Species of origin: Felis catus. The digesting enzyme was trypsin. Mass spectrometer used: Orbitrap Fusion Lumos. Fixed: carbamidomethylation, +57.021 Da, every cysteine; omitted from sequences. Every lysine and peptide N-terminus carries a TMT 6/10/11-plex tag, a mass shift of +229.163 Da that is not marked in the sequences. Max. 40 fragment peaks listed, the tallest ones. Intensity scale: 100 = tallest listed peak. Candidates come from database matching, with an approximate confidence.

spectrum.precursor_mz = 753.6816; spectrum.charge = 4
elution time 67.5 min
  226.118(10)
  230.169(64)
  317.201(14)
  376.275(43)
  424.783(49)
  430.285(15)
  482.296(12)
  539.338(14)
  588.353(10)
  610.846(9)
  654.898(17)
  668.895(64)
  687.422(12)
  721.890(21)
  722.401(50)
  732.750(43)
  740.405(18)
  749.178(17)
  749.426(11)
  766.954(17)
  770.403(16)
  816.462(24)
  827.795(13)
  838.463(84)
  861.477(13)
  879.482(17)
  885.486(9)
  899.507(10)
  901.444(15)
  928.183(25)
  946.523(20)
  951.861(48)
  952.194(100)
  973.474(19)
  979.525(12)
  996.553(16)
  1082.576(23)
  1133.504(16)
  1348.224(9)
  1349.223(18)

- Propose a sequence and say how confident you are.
  SLTGVEYKPVSATGAEDKDK
P(correct): 0.99

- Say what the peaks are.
  376.275 = y1+ +K; 424.783 = y3++ +KD; 482.296 = y4++ +D; 610.846 = y7++ +GAE; 740.405 = y10++ +SAT; 838.463 = y12++ +PV; 732.750 = y14+++ +YK; 827.795 = y17+++ +GVE; 861.477 = y18+++ +T; 317.201 = b1+ +S; 430.285 = b2+ +L; 588.353 = b4+ +TG; 687.422 = b5+ +V; 816.462 = b6+ +E; 979.525 = b7+ +Y; 668.895 = b8++ +K; 766.954 = b10++ +PV; 1082.576 = b17++; 879.482 = b19+++ +KD; 749.178 = precursor-H2O++++; 749.426 = precursor-NH3++++; 230.169 = tag ion